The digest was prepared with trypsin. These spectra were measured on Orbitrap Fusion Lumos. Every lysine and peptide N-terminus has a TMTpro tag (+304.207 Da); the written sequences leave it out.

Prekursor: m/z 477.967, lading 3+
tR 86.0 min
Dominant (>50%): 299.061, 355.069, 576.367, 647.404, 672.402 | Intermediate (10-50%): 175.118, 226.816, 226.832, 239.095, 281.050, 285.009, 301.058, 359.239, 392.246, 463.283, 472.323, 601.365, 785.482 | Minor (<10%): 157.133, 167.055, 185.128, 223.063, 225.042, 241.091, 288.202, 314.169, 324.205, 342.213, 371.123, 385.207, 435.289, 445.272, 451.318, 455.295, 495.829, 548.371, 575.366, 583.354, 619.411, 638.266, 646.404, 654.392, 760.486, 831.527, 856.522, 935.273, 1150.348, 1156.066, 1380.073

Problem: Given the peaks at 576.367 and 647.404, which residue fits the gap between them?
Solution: The separation is 71.037, consistent with alanine (A) at residue mass 71.037.

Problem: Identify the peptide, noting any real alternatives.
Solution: SALALAELAIR
Est. probability: 99%

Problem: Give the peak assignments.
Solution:
y(1)+	175.118
y(2)+	288.202
y(3)+	359.239
y(4)+	472.323
y(5)+	601.365
y(6)+	672.402
y(7)+	785.482
y(8)+	856.522
b(1)+	392.246
b(2)+	463.283
b(3)+	576.367
b(4)+	647.404
b(5)+	760.486
b(6)+	831.527
y(3)-NH3+	342.213
y(4)-NH3+	455.295
y(5)-H2O+	583.354
y(6)-H2O+	654.392
b(2)-H2O+	445.272
a(2)+	435.289
a(3)+	548.371
a(4)+	619.411
int AL-CO	157.133
int AL	185.128
int LAE	314.169
int ALAE	385.207

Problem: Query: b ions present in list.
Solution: b1, b2, b3, b4, b5 and b6.

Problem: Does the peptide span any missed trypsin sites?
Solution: The peptide contains none.